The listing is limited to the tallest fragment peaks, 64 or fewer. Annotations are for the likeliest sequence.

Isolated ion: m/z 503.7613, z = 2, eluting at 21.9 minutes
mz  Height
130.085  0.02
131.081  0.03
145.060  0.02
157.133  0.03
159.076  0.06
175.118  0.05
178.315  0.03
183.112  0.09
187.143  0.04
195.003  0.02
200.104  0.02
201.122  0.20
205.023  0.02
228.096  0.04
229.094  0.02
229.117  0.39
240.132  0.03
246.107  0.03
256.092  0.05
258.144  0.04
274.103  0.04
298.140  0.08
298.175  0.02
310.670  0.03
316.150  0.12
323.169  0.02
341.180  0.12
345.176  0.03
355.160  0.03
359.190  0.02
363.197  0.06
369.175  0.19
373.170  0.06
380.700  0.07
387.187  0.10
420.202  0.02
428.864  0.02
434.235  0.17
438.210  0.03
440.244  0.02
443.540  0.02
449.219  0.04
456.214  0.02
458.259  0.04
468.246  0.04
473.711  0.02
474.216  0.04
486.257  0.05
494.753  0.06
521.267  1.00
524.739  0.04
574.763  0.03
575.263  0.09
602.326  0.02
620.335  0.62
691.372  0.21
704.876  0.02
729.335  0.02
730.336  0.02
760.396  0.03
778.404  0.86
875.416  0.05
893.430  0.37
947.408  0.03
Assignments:
521.267  y5
778.404  y8
620.335  y6
229.117  b2
893.430  y9
691.372  y7
201.122  a2
369.175  b4-H2O
434.235  y4
316.150  b3
387.187  b4
298.140  b3-H2O
380.700  y8-H2O++
373.170  internal DSAV
363.197  y3
494.753  precursor-H2O++
159.076  internal SA
875.416  y9-H2O
486.257  b5
256.092  internal DSA-H2O
175.118  y1
274.103  internal DSA
458.259  a5
258.144  internal SAV
228.096  internal SAS-H2O
468.246  b5-H2O
438.210  y9-H2O++
760.396  y8-H2O
310.670  y6++
246.107  internal SAS
345.176  internal SAVS
240.132  internal SAV-H2O
131.081  internal SA-CO
359.190  a4
602.326  y6-H2O
First choice: LDSAVSASTR, 99%
Modified residues: none
Mass error: -1.0 ppm
Share of listed intensity explained: 85%
Bonds covered: 8 of 9
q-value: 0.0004
Order taken from the database: S8-T9

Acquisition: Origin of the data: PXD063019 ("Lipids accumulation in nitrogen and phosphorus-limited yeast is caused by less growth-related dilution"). Organisms in this study: Yarrowia lipolytica and Rhodotorula toruloides. Enzyme used for proteolysis: trypsin. MS2 fragmentation method: HCD.